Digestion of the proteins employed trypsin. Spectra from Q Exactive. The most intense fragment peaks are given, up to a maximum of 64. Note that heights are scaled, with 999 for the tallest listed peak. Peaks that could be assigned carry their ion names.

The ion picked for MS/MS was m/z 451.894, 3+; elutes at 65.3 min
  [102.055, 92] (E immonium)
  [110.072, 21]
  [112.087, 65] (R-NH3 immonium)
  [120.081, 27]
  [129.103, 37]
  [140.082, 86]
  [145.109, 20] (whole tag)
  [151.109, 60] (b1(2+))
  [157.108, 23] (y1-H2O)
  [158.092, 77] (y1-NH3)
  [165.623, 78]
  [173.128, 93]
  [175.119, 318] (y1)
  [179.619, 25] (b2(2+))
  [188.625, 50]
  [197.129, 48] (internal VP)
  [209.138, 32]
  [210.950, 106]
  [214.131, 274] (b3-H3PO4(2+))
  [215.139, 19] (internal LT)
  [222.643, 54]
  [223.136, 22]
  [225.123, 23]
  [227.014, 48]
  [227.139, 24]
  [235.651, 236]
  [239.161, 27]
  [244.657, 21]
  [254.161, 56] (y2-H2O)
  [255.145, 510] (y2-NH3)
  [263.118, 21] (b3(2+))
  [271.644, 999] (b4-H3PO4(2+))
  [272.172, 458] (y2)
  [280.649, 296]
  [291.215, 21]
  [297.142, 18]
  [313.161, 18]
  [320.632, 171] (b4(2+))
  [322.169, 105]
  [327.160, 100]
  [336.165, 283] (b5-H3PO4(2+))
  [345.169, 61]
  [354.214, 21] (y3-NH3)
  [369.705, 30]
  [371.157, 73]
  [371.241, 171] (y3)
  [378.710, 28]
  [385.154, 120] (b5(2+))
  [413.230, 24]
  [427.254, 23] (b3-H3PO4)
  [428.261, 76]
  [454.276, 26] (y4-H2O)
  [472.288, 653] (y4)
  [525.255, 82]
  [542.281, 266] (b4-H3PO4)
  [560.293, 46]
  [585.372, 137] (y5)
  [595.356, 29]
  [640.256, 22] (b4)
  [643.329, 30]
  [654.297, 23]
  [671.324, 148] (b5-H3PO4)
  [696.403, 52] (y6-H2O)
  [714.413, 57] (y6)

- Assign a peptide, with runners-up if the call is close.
  (+144.10)-RGS(+79.97)DELTVPR
Estimated confidence: 0.99
Other possibilities: none close

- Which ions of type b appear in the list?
  b1, b2, b3, b4 and b5.

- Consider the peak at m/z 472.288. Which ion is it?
  m/z 472.288 is labelled y4, which refers to the last 4 residues (TVPR), charge 1+.

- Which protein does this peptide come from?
  SRC kinase signaling inhibitor 1 (Srcin1, Q9QWI6), residues 1052 to 1061.